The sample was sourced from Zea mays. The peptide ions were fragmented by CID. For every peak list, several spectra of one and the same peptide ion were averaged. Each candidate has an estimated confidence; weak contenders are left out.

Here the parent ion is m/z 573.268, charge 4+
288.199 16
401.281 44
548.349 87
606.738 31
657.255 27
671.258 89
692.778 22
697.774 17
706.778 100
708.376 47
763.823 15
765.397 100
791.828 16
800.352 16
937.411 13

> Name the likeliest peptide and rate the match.
VGTHNGSFHC[Carbamidomethyl]DEALGC[Carbamidomethyl]FLIR (confidence 0.99)

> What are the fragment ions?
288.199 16 y2
401.281 44 y3
548.349 87 y4
606.738 31 b11(2+)
657.255 27 none
671.258 89 b12(2+)
692.778 22 none
697.774 17 b13-H2O(2+)
706.778 100 b13(2+)
708.376 47 y5
763.823 15 none
765.397 100 y6
791.828 16 b15(2+)
800.352 16 b8
937.411 13 b9